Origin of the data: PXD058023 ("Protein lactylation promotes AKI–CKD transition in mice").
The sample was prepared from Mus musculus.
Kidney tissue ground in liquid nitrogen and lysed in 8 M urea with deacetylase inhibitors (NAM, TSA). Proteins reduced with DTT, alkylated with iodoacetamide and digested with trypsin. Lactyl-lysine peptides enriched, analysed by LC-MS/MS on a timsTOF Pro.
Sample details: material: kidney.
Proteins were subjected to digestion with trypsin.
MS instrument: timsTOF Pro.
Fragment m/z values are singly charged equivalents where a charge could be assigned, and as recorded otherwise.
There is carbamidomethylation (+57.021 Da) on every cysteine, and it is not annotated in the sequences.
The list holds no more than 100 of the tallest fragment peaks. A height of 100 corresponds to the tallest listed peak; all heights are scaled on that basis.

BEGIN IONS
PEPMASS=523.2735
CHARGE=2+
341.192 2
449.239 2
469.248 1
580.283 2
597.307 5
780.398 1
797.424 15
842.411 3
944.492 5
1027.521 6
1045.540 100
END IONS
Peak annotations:
341.192: y3 +HGK
469.248: y4 +Q
597.307: y5 +Q
797.424: y6 +K(+72.02)
944.492: y7 +F
449.239: b3 +TFK(+72.02)
842.411: b6 +QQH
580.283: y5-NH3
780.398: y6-NH3
1045.540: parent
Proposed peptide: TFK(+72.02)QQHGK 75%
Observed mass: 1044.532 Da